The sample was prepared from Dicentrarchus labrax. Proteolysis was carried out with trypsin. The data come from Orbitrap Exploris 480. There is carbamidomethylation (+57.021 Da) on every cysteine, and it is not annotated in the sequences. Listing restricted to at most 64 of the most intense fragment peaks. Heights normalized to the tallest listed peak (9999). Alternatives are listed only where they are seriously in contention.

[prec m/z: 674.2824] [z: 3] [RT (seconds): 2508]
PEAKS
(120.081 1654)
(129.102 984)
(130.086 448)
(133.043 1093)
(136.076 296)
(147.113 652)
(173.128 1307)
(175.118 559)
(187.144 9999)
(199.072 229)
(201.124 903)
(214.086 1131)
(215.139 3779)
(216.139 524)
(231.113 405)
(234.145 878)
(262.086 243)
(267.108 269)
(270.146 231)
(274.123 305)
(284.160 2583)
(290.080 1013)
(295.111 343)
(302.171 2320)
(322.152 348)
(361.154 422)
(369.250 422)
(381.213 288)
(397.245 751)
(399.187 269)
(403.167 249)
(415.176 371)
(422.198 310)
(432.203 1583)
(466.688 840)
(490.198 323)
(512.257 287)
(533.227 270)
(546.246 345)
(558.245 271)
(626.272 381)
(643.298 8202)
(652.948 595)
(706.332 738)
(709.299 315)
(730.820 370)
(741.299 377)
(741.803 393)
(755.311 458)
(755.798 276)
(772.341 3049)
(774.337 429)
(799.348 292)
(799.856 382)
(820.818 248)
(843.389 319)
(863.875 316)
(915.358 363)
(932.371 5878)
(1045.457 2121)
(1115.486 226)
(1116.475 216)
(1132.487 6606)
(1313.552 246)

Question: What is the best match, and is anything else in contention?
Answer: FM(+15.99)EHFYCFHGHMFSK
Chance of being right: 0.99
Other candidates: none found

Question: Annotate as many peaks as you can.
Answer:
mz,ion
1132.49,y9-18
120.08,F immonium
133.04,C(cam) immonium
129.10,y1-18
234.15,y2
706.33,y6
147.11,y1
652.95,precursor-64^3
130.09,y1-17
231.11,b2-64
799.86,y12^2 isotope
730.82,y11^2
295.11,b2
843.39,y7
863.88,y13^2
422.20,y7^2
136.08,Y immonium
799.35,y12^2
381.21,y3
512.26,y4
820.82,b12^2
1313.55,y10
Another precursor seems to contribute: TLSLCEPNPCR [z=2] - y1 175.12, b2 215.14, b3 302.17, y3 432.20, y4 546.25, y5 643.30, y6 772.34, y7 932.37, y8 1045.46